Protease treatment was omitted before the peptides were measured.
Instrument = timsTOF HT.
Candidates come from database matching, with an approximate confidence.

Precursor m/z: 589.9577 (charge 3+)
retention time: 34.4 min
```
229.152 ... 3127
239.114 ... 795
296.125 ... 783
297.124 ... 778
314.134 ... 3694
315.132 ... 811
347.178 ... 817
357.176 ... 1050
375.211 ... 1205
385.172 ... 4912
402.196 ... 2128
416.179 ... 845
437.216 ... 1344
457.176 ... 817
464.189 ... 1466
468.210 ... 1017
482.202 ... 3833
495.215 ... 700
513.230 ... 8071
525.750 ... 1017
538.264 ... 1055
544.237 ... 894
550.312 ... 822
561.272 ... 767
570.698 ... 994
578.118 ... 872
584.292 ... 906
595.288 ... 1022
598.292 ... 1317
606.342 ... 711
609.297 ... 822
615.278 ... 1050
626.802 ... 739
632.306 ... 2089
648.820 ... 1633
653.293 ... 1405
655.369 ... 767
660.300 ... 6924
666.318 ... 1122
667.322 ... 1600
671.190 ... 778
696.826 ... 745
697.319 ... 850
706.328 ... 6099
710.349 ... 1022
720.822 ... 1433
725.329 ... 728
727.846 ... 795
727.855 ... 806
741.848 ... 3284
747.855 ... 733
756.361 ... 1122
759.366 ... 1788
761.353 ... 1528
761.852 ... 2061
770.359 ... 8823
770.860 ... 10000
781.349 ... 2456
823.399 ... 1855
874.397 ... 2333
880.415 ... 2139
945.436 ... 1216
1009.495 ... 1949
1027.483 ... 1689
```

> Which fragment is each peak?
229.152 (y2) | 710.349 (y7) | 1009.495 (y10) | 314.134 (b3) | 385.172 (b4) | 513.230 (b5) | 660.300 (b6) | 759.366 (b7) | 874.397 (b8) | 945.436 (b9) | 598.292 (b11++) | 648.820 (b12++) | 706.328 (b13++) | 741.848 (b14++) | 770.359 (b15++) | 296.125 (b3-H2O) | 495.215 (b5-H2O) | 697.319 (b13-H2O++) | 761.353 (b15-H2O++) | 761.852 (b15-NH3++) | 357.176 (a4) | 632.306 (a6) | 239.114 (int. HT) | 315.132 (int. DAQ) | 416.179 (int. TDAQ) | 437.216 (int. DAIH) | 770.860 (b15++ isotope)

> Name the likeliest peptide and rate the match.
1. PTDAQFVDAIHTDAGPI, 99%

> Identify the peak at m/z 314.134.
Ion: b3. m/z: 314.134. Corresponds to the first 3 residues (PTD), charge 1+.

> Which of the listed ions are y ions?
y2, y7 and y10.